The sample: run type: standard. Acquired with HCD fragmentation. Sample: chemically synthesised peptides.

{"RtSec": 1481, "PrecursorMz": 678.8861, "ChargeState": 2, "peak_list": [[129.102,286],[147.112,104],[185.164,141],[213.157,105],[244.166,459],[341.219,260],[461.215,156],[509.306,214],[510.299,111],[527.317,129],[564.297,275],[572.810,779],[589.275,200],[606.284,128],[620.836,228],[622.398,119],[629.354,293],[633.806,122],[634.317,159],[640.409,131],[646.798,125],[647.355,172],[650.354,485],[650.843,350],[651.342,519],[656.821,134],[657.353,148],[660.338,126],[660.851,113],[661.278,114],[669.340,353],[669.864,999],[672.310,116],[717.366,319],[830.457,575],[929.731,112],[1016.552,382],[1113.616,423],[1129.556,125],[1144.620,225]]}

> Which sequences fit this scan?
VLQSVLKQGC(cam)PK
Conf.: very high, 99%
Alternatives: none in contention

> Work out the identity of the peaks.
129.10 (y1-H2O); 147.11 (y1); 185.16 (a2); 213.16 (b2); 244.17 (y2); 341.22 (b3); 461.22 (y4); 509.31 (b5-H2O); 510.30 (b5-NH3); 527.32 (b5); 564.30 (y10-NH3²⁺); 572.81 (y10²⁺); 589.28 (y5); 620.84 (y11-NH3²⁺); 622.40 (b6-H2O); 629.35 (y11²⁺); 640.41 (b6); 717.37 (y6); 830.46 (y7); 1016.55 (y9); 1113.62 (b10); 1144.62 (y10)

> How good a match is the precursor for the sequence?
We calculate m/z 678.8870, so the error is -1.4 ppm.

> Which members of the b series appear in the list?
b2, b3, b5, b6 and b10.

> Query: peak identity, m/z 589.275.
Peak at m/z 589.275, assigned y5: the last 5 residues (QGCPK), charge 1+.

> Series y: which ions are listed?
y1, y2, y4, y5, y6, y7, y9, y10 and y11.